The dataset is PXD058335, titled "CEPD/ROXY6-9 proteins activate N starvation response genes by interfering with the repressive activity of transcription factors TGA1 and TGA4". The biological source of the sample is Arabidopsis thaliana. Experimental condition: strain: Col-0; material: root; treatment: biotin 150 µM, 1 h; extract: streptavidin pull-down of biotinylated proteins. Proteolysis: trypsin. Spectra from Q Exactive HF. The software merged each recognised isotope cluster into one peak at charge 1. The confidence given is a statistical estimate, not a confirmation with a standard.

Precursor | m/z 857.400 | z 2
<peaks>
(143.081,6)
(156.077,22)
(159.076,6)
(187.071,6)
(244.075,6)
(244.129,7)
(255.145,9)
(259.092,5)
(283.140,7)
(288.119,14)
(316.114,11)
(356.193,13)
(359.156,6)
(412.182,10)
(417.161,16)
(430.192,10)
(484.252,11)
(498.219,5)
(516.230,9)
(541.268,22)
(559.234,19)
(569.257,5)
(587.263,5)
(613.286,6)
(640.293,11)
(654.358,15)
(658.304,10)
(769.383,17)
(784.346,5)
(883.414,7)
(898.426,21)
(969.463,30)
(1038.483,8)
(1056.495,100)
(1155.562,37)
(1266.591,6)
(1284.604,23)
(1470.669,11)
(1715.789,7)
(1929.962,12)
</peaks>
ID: AATGEEVSAEDLGGATVH (confidence 99%)
Elemental formula: C70H112N20O30
Share of listed intensity explained: 88%
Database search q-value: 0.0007
Cleavage: one end was not made by the enzyme
Residues whose order the peaks leave open: G4-E5, G14-A15
Annotated peaks:
143.081 → b2
156.077 → y1
159.076 → int TG
187.071 → int GE
244.129 → b3
255.145 → y2
259.092 → int EE
283.140 → b4-H2O
288.119 → int TGE
316.114 → int GEE
356.193 → y3
359.156 → int ATGE
412.182 → b5-H2O
417.161 → int TGEE
430.192 → b5
484.252 → y5
541.268 → y6
559.234 → b6
640.293 → b7-H2O
654.358 → y7
658.304 → b7
769.383 → y8
898.426 → y9
969.463 → y10
1038.483 → y11-H2O
1056.495 → y11
1155.562 → y12
1266.591 → y13-H2O
1284.604 → y13
1470.669 → y15